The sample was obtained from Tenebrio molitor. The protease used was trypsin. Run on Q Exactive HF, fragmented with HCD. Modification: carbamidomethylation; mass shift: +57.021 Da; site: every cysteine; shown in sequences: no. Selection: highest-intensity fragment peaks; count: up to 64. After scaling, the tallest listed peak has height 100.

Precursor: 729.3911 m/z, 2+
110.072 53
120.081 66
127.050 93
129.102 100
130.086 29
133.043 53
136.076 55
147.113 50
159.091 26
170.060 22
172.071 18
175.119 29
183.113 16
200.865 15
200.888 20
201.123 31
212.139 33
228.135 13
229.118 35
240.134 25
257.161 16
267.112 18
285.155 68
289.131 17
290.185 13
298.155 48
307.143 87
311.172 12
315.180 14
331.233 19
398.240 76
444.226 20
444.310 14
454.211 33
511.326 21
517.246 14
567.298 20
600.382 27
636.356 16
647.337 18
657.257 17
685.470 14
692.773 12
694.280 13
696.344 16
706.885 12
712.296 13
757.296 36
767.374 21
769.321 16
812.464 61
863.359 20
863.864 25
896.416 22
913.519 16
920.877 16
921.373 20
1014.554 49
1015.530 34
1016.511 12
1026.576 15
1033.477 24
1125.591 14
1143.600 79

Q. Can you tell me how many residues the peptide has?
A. 12 amino acid residues.

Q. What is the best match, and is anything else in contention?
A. WKETTPDIQALR
Probability: 0.99

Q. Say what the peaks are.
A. 159.091 imm. W, 175.119 y1, 298.155 b2-17, 315.180 b2, 444.226 b3, 600.382 y5, 636.356 y11(2+), 812.464 y7, 913.519 y8, 1014.554 y9, 1125.591 y10-18, 1143.600 y10

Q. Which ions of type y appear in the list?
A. y1, y5, y7, y8, y9, y10 and y11.

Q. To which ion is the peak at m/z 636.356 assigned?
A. The identity of the m/z 636.356 peak is y11(2+): the last 11 residues (KETTPDIQALR), charge 2+.

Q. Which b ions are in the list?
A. b2 and b3.